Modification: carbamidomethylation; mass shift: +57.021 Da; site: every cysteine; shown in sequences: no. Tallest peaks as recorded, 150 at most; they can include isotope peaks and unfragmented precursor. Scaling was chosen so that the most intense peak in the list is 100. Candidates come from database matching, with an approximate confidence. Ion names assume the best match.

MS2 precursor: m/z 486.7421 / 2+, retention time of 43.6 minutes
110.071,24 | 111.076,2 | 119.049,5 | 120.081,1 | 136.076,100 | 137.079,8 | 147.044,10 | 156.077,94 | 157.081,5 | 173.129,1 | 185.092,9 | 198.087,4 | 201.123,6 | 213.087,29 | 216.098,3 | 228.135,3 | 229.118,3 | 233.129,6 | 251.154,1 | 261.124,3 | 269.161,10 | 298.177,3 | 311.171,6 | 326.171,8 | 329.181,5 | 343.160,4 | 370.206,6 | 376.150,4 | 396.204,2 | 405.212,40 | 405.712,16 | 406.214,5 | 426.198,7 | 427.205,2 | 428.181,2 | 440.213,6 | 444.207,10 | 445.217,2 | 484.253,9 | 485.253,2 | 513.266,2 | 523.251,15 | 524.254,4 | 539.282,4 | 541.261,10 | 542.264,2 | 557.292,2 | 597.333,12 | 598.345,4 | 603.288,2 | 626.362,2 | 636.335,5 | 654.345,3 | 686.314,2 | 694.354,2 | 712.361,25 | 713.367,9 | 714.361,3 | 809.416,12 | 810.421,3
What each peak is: 156.08 (y1), 269.16 (y2), 370.21 (y3), 484.25 (y4), 597.33 (y5), 712.36 (y6), 809.42 (y7), 405.21 (y7 2+), 261.12 (b2), 376.15 (b3), 694.35 (y6-H2O), 396.20 (y7-H2O 2+), 686.31 (b6-H2O), 233.13 (a2), 185.09 (internal PD-CO), 198.09 (internal NT-H2O), 201.12 (internal DI-CO), 213.09 (internal PD), 216.10 (internal NT), 228.14 (internal IN), 229.12 (internal DI), 311.17 (internal INT-H2O), 326.17 (internal PDI), 329.18 (internal INT), 343.16 (internal DIN), 440.21 (internal PDIN), 444.21 (internal DINT), 541.26 (internal PDINT), 654.35 (internal PDINTI), 110.07 (imm H), 136.08 (imm Y), 111.08 (imm H isotope), 137.08 (imm Y isotope), 157.08 (y1 isotope), 405.71 (y7 2+ isotope), 406.21 (y7 2+ 2nd isotope), 485.25 (y4 isotope), 542.26 (internal PDINT isotope), 713.37 (y6 isotope), 810.42 (y7 isotope)
First choice: YPDINTIH (confidence 99%)
Calculated monoisotopic mass: 971.4712 Da
Mass error: -1.6 ppm
Share of listed intensity explained: 87%
Bond coverage: 7 of 7
Source protein: Merozoite surface protein MSA180 (PF3D7_1014100, Q8IJQ4)
Location: 740-747
Protein's organism: Plasmodium falciparum
Precursor neutral mass: 971.470 Da
Residues whose order the peaks leave open: none

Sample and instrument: Material from Plasmodium falciparum 3D7 was analysed. Schizont lysates were immunoprecipitated with anti-HA magnetic beads, separated by SDS-PAGE, and Coomassie bands were excised and digested in-gel with trypsin. Nano-LC on a C18 EasySpray column, DDA on an Orbitrap Fusion Lumos. Recorded for this sample: material: schizonts (in human erythrocytes); extract: anti-HA immunoprecipitate, SDS-PAGE gel band; fraction: gel band J. Digestion: trypsin. How were the spectra acquired? On Orbitrap Fusion Lumos, using HCD.